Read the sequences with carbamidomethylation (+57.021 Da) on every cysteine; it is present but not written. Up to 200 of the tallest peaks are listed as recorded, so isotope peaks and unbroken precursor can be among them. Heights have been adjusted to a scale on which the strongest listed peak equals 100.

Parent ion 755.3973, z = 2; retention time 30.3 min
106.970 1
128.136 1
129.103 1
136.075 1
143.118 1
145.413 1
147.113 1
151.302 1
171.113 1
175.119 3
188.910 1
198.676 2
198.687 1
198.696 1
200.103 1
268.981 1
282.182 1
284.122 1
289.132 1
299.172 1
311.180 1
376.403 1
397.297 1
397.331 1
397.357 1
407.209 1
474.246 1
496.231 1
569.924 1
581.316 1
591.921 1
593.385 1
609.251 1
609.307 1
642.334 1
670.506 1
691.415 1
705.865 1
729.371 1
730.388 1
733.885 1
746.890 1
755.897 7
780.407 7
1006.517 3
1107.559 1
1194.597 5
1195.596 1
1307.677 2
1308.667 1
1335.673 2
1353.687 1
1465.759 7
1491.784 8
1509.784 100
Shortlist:
1) VAQSTSRPYITMR, 0.60
Measured neutral mass: 1508.780 Da
Assigned peaks: 136.08 -> Y immonium, 143.12 -> a_2, 171.11 -> b_2, 175.12 -> y_1, 289.13 -> y_2-17, 299.17 -> b_3, 407.21 -> y_3, 705.87 -> y_12^2, 730.39 -> b_7, 746.89 -> prec-17^2, 780.41 -> y_6, 1006.52 -> y_8-17, 1107.56 -> y_9-17, 1194.60 -> y_10-17, 1195.60 -> y_10-17+i, 1307.68 -> a_12, 1335.67 -> b_12, 1509.78 -> prec

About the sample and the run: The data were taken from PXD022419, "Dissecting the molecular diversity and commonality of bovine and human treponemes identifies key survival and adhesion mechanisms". Sample details: organism: Treponema phagedenis; material: cell pellet. Digestion was done with trypsin. Note that the instrument was Q Exactive.